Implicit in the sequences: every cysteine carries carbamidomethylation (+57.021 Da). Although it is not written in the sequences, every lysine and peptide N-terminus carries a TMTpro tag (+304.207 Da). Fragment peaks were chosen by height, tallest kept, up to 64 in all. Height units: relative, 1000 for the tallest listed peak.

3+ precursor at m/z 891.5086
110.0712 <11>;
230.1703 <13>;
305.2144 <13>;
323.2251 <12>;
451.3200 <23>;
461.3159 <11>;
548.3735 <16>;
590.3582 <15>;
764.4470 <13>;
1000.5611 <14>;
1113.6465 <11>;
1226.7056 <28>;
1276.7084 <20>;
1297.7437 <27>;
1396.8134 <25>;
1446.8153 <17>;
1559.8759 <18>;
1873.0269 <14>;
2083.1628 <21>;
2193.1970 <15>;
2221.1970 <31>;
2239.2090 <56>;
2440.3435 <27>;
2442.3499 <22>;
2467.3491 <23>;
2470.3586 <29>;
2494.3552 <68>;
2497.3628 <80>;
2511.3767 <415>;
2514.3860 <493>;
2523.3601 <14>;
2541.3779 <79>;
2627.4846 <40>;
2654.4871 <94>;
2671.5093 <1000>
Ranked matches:
1) REPLPSLEAVYLITPSEK with a sodium ion in place of a proton (+21.982 Da) (unlocalised): 0.40
Observed mass: 2671.504 Da
Identified fragments:
110.0712 <11> "?";
230.1703 <13> "?";
305.2144 <13> "cleaved tag";
323.2251 <12> "?";
451.3200 <23> "y1";
461.3159 <11> "b1";
548.3735 <16> "?";
590.3582 <15> "b2";
764.4470 <13> "?";
1000.5611 <14> "y6";
1113.6465 <11> "y7";
1226.7056 <28> "b8";
1276.7084 <20> "y8";
1297.7437 <27> "b9";
1396.8134 <25> "b10";
1446.8153 <17> "y10";
1559.8759 <18> "b11";
1873.0269 <14> "y14";
2083.1628 <21> "y16";
2193.1970 <15> "?";
2221.1970 <31> "?";
2239.2090 <56> "?";
2440.3435 <27> "?";
2442.3499 <22> "?";
2467.3491 <23> "?";
2470.3586 <29> "?";
2494.3552 <68> "?";
2497.3628 <80> "?";
2511.3767 <415> "?";
2514.3860 <493> "?";
2523.3601 <14> "?";
2541.3779 <79> "?";
2627.4846 <40> "?";
2654.4871 <94> "?";
2671.5093 <1000> "?"

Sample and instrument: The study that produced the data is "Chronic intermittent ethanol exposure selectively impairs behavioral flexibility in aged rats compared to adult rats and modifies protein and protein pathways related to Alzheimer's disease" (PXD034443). The sample was taken from Rattus norvegicus. Conditions of this sample: material: hippocampus; time: aged (70 weeks old at start); tmt mix: ethanol gavage and water gavage rats; fraction: 6. Enzyme: trypsin. For these measurements the instrument was Q Exactive HF.